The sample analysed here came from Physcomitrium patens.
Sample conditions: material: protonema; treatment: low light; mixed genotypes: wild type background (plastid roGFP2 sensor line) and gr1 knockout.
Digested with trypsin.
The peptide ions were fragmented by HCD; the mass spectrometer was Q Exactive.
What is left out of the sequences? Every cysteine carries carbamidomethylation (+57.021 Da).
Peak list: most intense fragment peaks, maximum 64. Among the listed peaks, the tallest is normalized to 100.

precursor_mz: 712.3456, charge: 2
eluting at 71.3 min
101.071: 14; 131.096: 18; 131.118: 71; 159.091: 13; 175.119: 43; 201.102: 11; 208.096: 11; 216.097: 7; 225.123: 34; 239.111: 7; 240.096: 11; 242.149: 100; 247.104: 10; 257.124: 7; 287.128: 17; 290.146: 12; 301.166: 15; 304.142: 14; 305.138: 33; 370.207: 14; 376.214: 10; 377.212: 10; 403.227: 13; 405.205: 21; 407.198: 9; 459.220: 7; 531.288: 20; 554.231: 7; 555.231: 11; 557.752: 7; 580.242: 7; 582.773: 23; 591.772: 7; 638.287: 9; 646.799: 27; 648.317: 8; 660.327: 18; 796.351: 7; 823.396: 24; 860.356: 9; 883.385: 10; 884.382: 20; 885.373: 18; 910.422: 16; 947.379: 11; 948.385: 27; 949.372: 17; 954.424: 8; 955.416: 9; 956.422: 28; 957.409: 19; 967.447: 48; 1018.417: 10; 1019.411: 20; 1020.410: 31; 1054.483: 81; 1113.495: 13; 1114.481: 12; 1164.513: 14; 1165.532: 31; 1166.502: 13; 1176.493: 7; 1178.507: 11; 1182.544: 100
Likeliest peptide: LQQSGSYEQLDR (prob. 99%)
Molecular formula: C59H94N18O23 | Calculated monoisotopic mass: 1422.6739 Da | Intensity explained: 45% | Cleavages seen: 10 of 11 | Protein match: glutamate-1-semialdehyde 2,1-aminomutase (LOC112293572, A0A2K1J8C1) | Protein positions: 374-385
Matched peaks: b2 = 242.149; y10 = 1182.544; y9 = 1054.483; y8 = 967.447; y1 = 175.119; b2-NH3 = 225.123; y11-H2O²⁺ = 646.799; y6 = 823.396; y4 = 531.288; y5 = 660.327; y7 = 910.422; Imm-Q = 101.071; b3 = 370.207; y3 = 403.227; y2 = 290.146; y10²⁺ = 591.772; QQ internal = 257.124; QS internal = 216.097